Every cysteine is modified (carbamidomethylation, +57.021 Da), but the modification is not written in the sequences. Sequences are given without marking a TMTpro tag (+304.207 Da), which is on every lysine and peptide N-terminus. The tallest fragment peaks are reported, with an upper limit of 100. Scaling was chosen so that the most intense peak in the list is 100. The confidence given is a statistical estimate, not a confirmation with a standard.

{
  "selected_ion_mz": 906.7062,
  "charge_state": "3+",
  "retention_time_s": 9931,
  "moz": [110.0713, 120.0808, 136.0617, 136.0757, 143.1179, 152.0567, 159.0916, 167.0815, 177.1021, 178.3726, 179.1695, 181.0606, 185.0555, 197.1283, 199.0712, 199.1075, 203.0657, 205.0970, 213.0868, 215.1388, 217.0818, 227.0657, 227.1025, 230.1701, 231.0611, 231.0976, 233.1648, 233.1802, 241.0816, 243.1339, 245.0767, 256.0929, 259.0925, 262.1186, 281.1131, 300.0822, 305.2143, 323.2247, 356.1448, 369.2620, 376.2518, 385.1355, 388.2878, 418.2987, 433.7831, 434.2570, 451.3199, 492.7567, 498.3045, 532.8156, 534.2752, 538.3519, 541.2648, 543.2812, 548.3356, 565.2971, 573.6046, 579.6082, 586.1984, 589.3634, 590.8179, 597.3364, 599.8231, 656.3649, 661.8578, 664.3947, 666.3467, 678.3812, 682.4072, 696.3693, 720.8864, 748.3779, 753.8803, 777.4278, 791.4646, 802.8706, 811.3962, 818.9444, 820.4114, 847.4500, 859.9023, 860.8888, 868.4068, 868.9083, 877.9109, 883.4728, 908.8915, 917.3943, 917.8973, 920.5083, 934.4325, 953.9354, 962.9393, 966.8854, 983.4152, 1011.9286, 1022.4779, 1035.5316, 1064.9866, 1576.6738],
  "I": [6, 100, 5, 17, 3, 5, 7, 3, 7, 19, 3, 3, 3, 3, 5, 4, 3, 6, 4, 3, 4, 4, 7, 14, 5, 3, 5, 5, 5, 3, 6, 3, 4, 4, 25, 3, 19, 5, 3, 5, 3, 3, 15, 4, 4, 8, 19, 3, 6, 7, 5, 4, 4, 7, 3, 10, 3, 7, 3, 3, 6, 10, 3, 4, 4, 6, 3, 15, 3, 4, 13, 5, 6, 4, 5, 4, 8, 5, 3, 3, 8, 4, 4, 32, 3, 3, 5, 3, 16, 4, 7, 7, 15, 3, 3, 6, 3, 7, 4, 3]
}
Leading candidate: KEES[Phospho]EES[Phospho]DDDMGFGLFD
Estimated probability: 99%
Alternatives: none
Mods: phosphorylation on S4 and phosphorylation on S7
Theoretical neutral mass: 2717.0990 Da
Precursor error: -0.8 ppm
Cleavages seen: 5 of 16
Residues whose order the peaks leave open: S4-D10, M11-L15, F16-D17
Interpreted peaks:
immonium F: 120.0808
internal GFG: 262.1186
y2: 281.1131
intact tag: 305.2143
b1++: 369.2620
b2++: 433.7831
b3++: 498.3045
b4-H3PO4++: 532.8156
b5-H3PO4++: 597.3364
b6-H3PO4++: 661.8578
b8-H3PO4++: 802.8706
b10-H3PO4++: 917.8973
b10++: 966.8854
b11-H3PO4++: 983.4152
b12-H3PO4++: 1011.9286

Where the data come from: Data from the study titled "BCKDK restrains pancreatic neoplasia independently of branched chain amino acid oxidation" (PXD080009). Sampled organism(s): Mus musculus. Sample details: material: pancreas tissue; extract: phosphopeptide enrichment (Fe-NTA). Cleavage enzyme: trypsin. Peptides were fragmented with HCD and the spectra were recorded on Orbitrap Fusion Lumos.